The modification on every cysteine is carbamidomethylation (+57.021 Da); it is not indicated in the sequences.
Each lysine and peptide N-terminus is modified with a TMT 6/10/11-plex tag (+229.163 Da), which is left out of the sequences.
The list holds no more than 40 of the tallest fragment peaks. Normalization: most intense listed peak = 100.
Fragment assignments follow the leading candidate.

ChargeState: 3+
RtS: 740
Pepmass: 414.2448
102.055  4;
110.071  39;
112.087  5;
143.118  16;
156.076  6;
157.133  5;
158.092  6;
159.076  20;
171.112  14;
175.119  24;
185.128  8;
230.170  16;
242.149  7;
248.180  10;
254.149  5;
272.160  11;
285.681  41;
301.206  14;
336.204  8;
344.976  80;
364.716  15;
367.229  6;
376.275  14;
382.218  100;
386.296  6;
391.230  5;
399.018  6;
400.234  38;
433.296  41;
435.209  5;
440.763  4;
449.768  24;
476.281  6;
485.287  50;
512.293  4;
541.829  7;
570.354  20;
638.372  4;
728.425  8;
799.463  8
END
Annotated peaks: 175.119 is y_1 +R, 728.425 is b_6, 158.092 is y_1-NH3, 386.296 is a_2, 112.087 is immonium R-NH3, 230.170 is tag ion
Likeliest peptide: IAADAGQPIR 60%
Observed mass: 1239.713 Da

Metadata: Sample source (organism): Oceanidesulfovibrio marinus. Recorded for this sample: run type: fraction series; strain: CS1; material: cells. Protease for the digest: trypsin. Instrument used: Q Exactive Plus. Fragmentation used: HCD.